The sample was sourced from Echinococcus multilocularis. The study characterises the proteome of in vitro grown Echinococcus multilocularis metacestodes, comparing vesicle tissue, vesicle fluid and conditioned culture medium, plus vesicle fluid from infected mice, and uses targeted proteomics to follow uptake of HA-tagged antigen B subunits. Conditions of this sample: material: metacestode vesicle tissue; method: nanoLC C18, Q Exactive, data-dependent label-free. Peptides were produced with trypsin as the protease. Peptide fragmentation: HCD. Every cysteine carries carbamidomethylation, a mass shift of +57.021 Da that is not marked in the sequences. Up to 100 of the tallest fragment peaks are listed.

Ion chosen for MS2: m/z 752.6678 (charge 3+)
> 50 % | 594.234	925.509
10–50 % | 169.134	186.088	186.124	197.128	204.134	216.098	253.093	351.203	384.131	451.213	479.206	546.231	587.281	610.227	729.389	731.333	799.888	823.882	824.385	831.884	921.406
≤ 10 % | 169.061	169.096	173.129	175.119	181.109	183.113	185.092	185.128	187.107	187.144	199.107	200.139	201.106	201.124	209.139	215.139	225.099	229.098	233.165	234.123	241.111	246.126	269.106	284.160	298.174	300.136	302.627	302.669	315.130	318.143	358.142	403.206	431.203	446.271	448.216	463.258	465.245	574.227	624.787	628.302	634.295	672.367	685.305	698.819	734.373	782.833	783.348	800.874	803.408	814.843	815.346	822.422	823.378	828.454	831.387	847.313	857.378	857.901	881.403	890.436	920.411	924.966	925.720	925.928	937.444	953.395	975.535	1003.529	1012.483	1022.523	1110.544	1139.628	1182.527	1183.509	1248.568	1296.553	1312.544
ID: [Gln->pyro-Glu]-QVMHDPMAMRPFM[Oxidation]GYNFGK [45%]; alternatively [Gln->pyro-Glu]-QVMHDPMAM[Oxidation]RPFMGYNFGK [25%]; alternatively [Gln->pyro-Glu]-QVMHDPM[Oxidation]AMRPFMGYNFGK [20%]
Matched peaks, taking the likeliest candidate: 594.234: b(5), 204.134: y(2), 799.888: y(14)-CH4SO++, 351.203: y(3), 831.884: y(14)++, 451.213: a(4), 479.206: b(4), 731.333: precursor-CH4SO+++, 384.131: int(MHD), 186.124: y(2)-H2O, 587.281: int(PMAMR), 465.245: y(4), 953.395: b(16)++, 815.346: y(7)-NH3, 187.107: y(2)-NH3, 783.348: y(13)++, 183.113: a(2), 448.216: y(4)-NH3, 300.136: int(PMA), 1012.483: y(9)-CH4SO, 823.378: y(14)-NH3++, 814.843: b(14)++, 628.302: y(5)